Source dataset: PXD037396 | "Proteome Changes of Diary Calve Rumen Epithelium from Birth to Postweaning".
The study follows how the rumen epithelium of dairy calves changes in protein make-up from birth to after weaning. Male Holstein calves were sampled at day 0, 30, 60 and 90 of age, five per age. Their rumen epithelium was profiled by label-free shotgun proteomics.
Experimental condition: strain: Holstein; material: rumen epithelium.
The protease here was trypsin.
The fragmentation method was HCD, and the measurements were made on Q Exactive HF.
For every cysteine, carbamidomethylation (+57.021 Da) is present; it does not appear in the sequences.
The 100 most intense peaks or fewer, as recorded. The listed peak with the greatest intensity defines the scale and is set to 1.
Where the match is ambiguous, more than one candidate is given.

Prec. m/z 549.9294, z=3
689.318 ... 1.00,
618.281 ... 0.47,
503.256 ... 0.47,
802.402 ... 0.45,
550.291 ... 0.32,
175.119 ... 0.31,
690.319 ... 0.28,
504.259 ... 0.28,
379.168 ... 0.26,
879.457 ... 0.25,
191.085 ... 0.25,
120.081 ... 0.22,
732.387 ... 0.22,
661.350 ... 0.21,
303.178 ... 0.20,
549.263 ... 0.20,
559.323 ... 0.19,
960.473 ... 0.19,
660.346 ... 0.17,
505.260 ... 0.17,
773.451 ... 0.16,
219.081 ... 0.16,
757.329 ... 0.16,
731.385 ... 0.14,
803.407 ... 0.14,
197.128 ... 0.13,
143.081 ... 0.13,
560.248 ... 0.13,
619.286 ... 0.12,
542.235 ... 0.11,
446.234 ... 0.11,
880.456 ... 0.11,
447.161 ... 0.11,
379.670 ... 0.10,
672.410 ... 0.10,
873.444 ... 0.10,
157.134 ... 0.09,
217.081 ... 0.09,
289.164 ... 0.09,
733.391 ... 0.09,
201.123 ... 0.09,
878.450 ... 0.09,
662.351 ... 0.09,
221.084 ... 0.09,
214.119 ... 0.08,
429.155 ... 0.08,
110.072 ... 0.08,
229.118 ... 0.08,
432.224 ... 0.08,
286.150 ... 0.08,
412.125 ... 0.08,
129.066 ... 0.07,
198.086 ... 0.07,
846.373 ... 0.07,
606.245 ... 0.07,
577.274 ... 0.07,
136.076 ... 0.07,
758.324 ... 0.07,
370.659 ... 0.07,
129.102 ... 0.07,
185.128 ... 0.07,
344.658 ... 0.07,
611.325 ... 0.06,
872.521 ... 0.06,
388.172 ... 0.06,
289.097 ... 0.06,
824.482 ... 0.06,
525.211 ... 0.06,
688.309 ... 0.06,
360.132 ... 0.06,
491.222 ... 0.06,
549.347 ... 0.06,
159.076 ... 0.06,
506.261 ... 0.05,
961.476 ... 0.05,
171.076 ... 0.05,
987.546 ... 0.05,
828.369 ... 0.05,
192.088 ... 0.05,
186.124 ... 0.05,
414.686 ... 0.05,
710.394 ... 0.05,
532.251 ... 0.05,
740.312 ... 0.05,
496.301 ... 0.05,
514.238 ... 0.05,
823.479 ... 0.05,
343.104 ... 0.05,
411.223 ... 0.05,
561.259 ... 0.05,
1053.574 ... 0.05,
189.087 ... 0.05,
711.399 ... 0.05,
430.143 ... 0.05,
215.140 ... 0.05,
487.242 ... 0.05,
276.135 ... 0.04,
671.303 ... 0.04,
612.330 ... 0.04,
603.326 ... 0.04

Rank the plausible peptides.
1. QCASLQSAIADAEQR [99%]

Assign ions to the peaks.
689.32 y6, 618.28 y5, 503.26 y4, 802.40 y7, 175.12 y1, 690.32 y6 M+1, 303.18 y2, 960.47 y9, 757.33 b7-H2O, 803.41 y7 M+1, 560.25 b5, 619.29 y5 M+1, 542.24 b5-H2O, 447.16 b4, 873.44 y8, 157.13 AI-CO internal, 201.12 SL internal, 429.16 b4-H2O, 432.22 y3, 286.15 y2-NH3, 846.37 b8, 185.13 AI internal, 289.10 b2, 688.31 b6, 360.13 b3, 159.08 AS internal, 961.48 y9 M+1, 828.37 b8-H2O, 532.25 a5, 343.10 b3-NH3, 430.14 b4-NH3, 671.30 y6-H2O
Further peaks fit a co-eluting peptide: SMFAGVPTMR, 2+, precursor 548.77. Ions: 219.08 b2, 504.26 y4, 603.33 y5, 660.35 y6, 731.39 y7, 878.45 y8